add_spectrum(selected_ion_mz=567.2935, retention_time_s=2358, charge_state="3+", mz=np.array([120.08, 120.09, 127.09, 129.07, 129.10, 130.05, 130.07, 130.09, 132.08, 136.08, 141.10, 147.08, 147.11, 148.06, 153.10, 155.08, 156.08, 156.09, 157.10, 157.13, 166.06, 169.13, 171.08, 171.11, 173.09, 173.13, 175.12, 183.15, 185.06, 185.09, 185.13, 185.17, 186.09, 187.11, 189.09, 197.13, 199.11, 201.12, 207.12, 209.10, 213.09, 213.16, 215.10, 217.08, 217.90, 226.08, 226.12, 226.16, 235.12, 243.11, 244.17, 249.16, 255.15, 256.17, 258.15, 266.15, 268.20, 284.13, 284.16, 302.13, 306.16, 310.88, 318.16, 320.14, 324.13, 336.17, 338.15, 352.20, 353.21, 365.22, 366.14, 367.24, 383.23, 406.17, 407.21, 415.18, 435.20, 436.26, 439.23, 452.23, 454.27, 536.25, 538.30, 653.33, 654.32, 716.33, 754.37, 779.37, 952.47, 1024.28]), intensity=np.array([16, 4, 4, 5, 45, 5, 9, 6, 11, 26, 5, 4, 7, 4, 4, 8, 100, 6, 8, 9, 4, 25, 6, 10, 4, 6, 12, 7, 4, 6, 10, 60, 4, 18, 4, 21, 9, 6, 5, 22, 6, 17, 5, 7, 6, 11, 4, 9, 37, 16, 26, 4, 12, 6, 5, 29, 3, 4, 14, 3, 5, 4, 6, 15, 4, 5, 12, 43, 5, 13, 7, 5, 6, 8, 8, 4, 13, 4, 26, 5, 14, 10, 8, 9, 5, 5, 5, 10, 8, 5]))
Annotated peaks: {"y1": 156.08, "y2": 255.15, "y3": 352.20, "y4": 439.23, "y5": 538.30, "y6": 653.33, "y7": 754.37, "y9": 952.47, "b2": 213.16, "a2": 185.17, "internal VSP-18": 266.15, "internal VSP": 284.16, "internal DVS": 302.13, "internal PHA": 306.16, "internal TPH-18": 318.16, "internal HAE-18": 320.14, "internal TPH": 336.17, "internal HAE": 338.15, "internal VSPV": 383.23, "internal PTTD": 415.18, "internal PHAE": 435.20}
Interpretation: LVTPHAEPTTDVSPVH
Reliability: 0.99
Calculated monoisotopic mass: 1698.8577 Da
Intensity explained: 39%
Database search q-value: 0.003
Termini: one end was not made by the enzyme
Residues whose order the peaks leave open: L1-V2, T3-E7, P8-T9

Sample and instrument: Experimental condition: material: conidial surface peptides (trypsin shaving); medium: potato dextrose agar. The digesting enzyme was trypsin. Analysis was carried out on Q Exactive HF.